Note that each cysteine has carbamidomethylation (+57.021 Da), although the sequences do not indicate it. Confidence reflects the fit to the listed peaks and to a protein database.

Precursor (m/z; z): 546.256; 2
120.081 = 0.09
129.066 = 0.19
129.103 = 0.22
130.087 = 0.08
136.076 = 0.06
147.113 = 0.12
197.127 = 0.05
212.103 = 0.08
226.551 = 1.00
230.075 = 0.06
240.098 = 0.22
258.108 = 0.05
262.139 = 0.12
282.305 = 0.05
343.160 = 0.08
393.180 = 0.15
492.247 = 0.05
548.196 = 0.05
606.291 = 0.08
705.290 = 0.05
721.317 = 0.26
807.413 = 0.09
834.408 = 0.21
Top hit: EQIDNVMDK (0.99)
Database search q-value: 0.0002
Protein: Tubulin alpha chain (FOMPIDRAFT_1040363, S8EJU1)
Residues whose order the peaks leave open: E1-Q2
Fragment assignments: 129.103 (y1-H2O), 130.087 (y1-NH3), 147.113 (y1), 240.098 (b2-H2O), 258.108 (b2), 262.139 (y2), 343.160 (internal IDN), 393.180 (y3), 492.247 (y4), 606.291 (y5), 721.317 (y6), 834.408 (y7)

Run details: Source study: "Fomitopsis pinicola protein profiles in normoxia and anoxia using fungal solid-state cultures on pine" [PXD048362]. The sample originates from Fomitopsis pinicola. The protease here was trypsin. Instrument | Orbitrap Exploris 480.